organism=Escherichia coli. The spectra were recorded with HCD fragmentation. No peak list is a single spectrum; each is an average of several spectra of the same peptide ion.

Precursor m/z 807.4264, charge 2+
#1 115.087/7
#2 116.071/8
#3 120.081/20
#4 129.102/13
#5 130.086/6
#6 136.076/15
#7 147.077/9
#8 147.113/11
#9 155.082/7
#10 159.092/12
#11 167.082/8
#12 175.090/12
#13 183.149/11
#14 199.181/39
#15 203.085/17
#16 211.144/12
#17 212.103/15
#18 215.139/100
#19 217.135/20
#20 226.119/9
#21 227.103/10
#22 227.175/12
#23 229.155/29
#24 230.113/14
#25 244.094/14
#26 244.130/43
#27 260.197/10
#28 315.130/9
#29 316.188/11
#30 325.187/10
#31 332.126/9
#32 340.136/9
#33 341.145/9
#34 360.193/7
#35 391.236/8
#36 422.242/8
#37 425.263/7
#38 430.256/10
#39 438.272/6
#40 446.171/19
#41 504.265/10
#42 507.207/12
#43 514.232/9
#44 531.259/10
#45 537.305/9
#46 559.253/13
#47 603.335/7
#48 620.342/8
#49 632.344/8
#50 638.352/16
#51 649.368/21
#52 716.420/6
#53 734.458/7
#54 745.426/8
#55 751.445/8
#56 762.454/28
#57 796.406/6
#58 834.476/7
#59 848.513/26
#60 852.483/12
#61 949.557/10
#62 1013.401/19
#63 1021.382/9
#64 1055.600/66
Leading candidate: MAENIPEILVDELK
Confidence: 0.99
Modifications: none
Cleavages seen: 9 of 13
Protein's organism: Escherichia coli
Peak labels: {"y1-H2O": 129.102, "y1-NH3": 130.086, "y1": 147.113, "a2": 175.090, "b2": 203.085, "y2": 260.197, "b3": 332.126, "b4": 446.171, "y4": 504.265, "a5": 531.259, "b5": 559.253, "y5": 603.335, "y6": 716.420, "y9": 1055.600}